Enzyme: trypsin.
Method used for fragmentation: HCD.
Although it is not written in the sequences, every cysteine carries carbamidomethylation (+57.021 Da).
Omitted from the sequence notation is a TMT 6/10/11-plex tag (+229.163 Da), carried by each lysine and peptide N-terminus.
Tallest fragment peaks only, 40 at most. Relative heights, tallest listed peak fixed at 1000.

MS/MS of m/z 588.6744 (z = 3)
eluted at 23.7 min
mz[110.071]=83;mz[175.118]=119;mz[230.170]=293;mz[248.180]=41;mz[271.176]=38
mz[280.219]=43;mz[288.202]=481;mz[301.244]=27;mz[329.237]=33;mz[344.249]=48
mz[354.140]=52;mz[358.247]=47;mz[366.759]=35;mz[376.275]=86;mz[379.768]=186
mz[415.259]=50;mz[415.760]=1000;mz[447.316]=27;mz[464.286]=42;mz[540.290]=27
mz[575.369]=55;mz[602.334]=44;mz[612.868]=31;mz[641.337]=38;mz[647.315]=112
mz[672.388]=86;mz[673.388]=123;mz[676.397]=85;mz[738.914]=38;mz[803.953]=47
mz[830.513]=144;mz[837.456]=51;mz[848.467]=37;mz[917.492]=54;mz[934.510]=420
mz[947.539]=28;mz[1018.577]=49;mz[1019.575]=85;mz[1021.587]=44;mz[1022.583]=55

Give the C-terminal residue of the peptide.
Arginine [R].

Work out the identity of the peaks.
y1 +R	175.118
y2 +L	288.202
y4 +HD	540.290
y5 +T	641.337
y7 +PV	837.456
y8 +P	934.510
b2++ +KQ	358.247
b3 +D	830.513
b3++	415.760
b4++ +P	464.286
b7++ +PVT	612.868
b9++ +HD	738.914
y2-NH3	271.176
y8-NH3	917.492
internal THD	354.140
internal PPVTHD	647.315
immonium H	110.071
intact tag	230.170

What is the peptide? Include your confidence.
KQDPPVTHDLR, probability 0.99

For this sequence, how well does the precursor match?
Error in ppm: -4.6 (calculated m/z 588.6771).

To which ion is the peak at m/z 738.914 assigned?
Peak m/z 738.914 -> b9++: the first 9 residues (KQDPPVTHD), charge 2+.

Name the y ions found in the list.
y1, y2, y4, y5, y7 and y8.